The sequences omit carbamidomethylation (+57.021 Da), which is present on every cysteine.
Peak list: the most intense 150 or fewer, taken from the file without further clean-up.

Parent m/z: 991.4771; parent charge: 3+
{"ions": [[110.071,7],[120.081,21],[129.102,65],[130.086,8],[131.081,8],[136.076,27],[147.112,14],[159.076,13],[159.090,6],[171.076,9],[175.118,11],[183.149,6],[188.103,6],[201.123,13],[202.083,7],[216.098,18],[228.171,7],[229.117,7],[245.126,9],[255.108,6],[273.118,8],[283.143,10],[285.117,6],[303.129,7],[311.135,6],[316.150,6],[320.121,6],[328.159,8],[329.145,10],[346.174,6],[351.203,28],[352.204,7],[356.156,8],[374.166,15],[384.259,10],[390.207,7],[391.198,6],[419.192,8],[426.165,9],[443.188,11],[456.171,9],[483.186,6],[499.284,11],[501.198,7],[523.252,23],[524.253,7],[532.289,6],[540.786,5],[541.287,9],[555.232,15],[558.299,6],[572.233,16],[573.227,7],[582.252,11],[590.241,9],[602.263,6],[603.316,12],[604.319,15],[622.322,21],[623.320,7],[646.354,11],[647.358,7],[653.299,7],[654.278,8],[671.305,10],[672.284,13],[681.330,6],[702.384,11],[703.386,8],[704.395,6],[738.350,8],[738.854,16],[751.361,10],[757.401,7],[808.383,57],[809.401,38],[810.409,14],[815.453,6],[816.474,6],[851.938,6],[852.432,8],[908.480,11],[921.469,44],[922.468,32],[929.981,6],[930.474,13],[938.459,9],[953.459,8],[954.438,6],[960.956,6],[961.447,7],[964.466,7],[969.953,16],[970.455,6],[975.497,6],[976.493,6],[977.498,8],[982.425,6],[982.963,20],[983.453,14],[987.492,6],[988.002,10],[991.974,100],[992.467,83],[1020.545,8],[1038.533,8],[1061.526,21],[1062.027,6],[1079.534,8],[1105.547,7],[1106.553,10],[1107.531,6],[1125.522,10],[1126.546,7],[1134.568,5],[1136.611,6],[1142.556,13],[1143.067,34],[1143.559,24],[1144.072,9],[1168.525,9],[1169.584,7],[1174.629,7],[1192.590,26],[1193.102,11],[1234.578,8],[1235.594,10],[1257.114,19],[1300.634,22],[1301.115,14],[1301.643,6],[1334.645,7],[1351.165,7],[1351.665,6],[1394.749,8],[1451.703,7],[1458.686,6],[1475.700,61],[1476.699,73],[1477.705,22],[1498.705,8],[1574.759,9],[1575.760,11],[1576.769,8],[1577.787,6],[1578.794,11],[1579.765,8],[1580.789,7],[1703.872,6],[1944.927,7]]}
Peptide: ASNTSEVYFDGVKVPS[Formyl]ENVLGEVGDGFK
Confidence: 85%
Not ruled out: other (prob. 15%)
Chemical formula: C131H198N32O47
Monoisotopic mass: 2971.4087 Da
Share of listed intensity explained: 44%
Bonds covered: 19 of 27
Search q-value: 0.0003
Observed mass: 2971.409 Da
Residues whose order the peaks leave open: A1-S2, S5-E6, Y8-F9, G11-V12, P15-E17, G24-D25, G26-F27
Matched peaks: 120.081 Imm-F; 129.102 y1-H2O; 130.086 y1-NH3; 131.081 a2; 136.076 Imm-Y; 147.112 y1; 159.076 b2; 245.126 a3; 255.108 b3-H2O; 273.118 b3; 285.117 int(SNT-H2O); 303.129 int(SNT); 316.150 int(SEV); 320.121 int(FDG); 329.145 int(VGDG); 346.174 a4; 351.203 y3; 352.204 y3 isotope; 356.156 b4-H2O; 374.166 b4; 384.259 int(GVKV); 419.192 int(FDGV); 426.165 int(YFD); 443.188 b5-H2O; 456.171 int(PS[Formyl]EN); 483.186 int(YFDG); 523.252 y5; 524.253 y5 isotope; 572.233 b6-H2O; 590.241 b6; 604.319 y6-H2O; 622.322 y6; 623.320 y6 isotope; 671.305 b7-H2O; 672.284 b7-NH3; 738.350 y14 2+; 751.361 y7; 808.383 y8; 851.938 y16 2+; 852.432 y16 2+ isotope; 921.469 y9; 922.468 y9 isotope; 929.981 y18 2+; 982.425 b9-NH3; 987.492 y19 2+; 988.002 y19 2+ isotope; 1020.545 y10; 1134.568 y11; 1142.556 y21 2+; 1458.686 y14-NH3; 1475.700 y14; 1476.699 y14 isotope; 1477.705 y14 2nd isotope; 1574.759 y15; 1575.760 y15 isotope; 1576.769 y15 2nd isotope

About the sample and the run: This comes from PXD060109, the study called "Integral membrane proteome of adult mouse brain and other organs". The analysed material came from Mus musculus. Sample conditions: genotype: wild type; material: heart; extract: integral membrane fraction (carbonate-extracted); time: adult. Enzyme: trypsin.